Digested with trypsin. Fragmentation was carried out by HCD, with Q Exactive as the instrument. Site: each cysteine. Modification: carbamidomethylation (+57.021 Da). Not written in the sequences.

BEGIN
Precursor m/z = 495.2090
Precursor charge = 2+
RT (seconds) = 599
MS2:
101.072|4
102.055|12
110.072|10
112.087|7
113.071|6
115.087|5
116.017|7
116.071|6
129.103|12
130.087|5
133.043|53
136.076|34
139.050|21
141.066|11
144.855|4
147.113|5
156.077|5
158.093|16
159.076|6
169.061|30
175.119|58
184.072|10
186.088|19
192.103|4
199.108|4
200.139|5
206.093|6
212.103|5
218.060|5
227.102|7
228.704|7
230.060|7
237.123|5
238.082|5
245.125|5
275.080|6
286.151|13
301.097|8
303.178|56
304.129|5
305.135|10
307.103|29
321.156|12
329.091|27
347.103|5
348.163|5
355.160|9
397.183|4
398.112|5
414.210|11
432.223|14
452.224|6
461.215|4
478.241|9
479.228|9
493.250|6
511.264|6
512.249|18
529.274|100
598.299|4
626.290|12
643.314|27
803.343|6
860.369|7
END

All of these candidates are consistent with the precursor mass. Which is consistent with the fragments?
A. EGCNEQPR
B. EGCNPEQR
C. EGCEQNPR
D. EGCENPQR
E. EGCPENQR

B fits best. b and y ions matched: 6 for A, 8 for B, 5 for C, 6 for D and 6 for E.

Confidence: near certain, 99%
Fragment assignments:
175.119,y1
303.178,y2
432.223,y3
529.274,y4
643.314,y5
803.343,y6
860.369,y7
347.103,b3
158.093,y1-NH3
286.151,y2-NH3
414.210,y3-H2O
511.264,y4-H2O
512.249,y4-NH3
626.290,y5-NH3
169.061,b2-H2O
329.091,b3-H2O
102.055,a1
159.076,a2
199.108,internal PE-CO
212.103,internal NP
218.060,internal GC
227.102,internal PE
275.080,internal CN
355.160,internal PEQ
101.072,immonium Q
112.087,immonium R-NH3
133.043,immonium C(cam)